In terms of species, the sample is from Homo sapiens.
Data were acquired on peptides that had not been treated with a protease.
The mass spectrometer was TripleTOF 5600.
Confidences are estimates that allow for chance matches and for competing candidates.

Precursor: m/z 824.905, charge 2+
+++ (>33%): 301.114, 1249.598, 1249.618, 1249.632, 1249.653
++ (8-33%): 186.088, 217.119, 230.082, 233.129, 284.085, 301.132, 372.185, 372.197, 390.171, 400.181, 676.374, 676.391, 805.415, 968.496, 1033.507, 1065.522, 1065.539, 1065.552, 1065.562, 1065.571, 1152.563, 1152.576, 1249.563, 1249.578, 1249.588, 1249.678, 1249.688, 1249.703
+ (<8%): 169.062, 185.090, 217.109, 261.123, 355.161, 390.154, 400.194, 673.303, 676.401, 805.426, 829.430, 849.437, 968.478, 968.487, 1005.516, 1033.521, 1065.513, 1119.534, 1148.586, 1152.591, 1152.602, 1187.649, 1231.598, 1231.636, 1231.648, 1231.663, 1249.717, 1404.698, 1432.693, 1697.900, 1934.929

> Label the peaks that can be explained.
- 217.119: y2
- 676.374: y6
- 805.415: y7
- 968.487: y8
- 1065.539: y9
- 1152.563: y10
- 1249.618: y11
- 186.088: b2
- 301.114: b3
- 400.181: b4
- 1432.693: b13
- 1231.598: y11-H2O
- 169.062: b2-NH3
- 284.085: b3-NH3
- 372.185: a4
- 1404.698: a13
- 390.171: internal PYE

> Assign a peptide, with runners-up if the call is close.
ANDVPSPYEVRGFPT
Certainty: 99%
Other possibilities: none

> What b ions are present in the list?
b2, b3, b4 and b13.

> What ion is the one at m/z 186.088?
The signal at m/z 186.088 is annotated b2: the first 2 residues (AN), charge 1+.

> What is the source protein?
Protein disulfide-isomerase A3 (PDIA3, P30101), residues 438 to 452.